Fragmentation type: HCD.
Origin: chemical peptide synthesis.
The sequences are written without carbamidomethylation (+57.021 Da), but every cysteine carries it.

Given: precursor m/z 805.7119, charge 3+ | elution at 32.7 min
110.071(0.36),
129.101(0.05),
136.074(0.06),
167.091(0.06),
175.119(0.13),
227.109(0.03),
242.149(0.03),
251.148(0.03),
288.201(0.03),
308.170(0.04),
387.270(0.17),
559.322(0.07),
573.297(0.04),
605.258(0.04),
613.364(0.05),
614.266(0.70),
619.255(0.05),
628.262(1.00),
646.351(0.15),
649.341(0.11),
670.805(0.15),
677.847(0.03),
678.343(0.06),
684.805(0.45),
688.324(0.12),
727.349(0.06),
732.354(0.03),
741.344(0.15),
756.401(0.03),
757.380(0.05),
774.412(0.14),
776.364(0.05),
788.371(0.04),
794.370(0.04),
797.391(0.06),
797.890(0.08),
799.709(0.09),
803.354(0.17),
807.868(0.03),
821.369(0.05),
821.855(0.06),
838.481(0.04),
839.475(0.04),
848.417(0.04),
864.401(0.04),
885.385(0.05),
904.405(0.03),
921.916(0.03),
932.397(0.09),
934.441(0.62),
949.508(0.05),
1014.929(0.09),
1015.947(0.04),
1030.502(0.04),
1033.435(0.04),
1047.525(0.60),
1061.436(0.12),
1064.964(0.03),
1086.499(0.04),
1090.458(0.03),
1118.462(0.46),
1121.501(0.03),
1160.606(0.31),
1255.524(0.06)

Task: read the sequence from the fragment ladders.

The precursor, m/z 805.7119 with charge state 3+, has neutral mass 2414.114 Da.

Beginning at water plus a proton (19.018), read the y ions from the C-terminus:
y1 175.119: +156.101 = R
y2 288.201: +113.082 = L/I
y3 387.270: +99.069 = V
y5 559.322: +172.052 = a gap consistent with D + G
y6 646.351: +87.029 = S
y7 774.412: +128.061 = Q
y8 934.441: +160.029 = C(+57.02)
y9 1047.525: +113.084 = L/I
y10 1160.606: +113.081 = L/I
The whole peptide (MH+) lies 1254.52 above the last y ion, matching residues left unassigned

Reading from the N-terminal end, the b series starts at a proton (1.007):
b 573.297: +572.290 = residues left unassigned
b 688.324: +115.027 = D
b 803.354: +115.030 = D
b 932.397: +129.043 = E
b 1061.436: +129.039 = E
b 1118.462: +57.026 = G
b 1255.524: +137.062 = H

Result: [gap 572.290]DDEEGHLLCQS[gap 172.052]VLR, incomplete where a mass is shown. Leu and Ile weigh the same, so both are written L.

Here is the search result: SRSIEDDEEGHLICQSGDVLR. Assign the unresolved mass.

The gap of 572.290 is SRSIE, calculated 572.292.
The gap of 172.052 is GD, calculated 172.048.
Calculated mass 2414.113 Da; observed 2414.114 Da.

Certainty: 99%
Marked peaks:
y1	175.119
y2	288.201
y3	387.270
y5	559.322
y6	646.351
y7	774.412
y8	934.441
y9	1047.525
y10	1160.606
y11²⁺	649.341
y12²⁺	677.847
y15²⁺	864.401
y16²⁺	921.916
y19²⁺	1086.499
b5	573.297
b6	688.324
b7	803.354
b8	932.397
b9	1061.436
b10	1118.462
b11	1255.524
b11²⁺	628.262
b12²⁺	684.805
b13²⁺	741.344
b14²⁺	821.369
b15²⁺	885.385
b18²⁺	1014.929
y7-H2O	756.401
y7-NH3	757.380
y9-NH3	1030.502
y14-H2O²⁺	797.890
b11-H2O²⁺	619.255
a8	904.405
a10	1090.458
p-H2O³⁺	799.709
internal HL	251.148
internal GHL	308.170
imm. H	110.071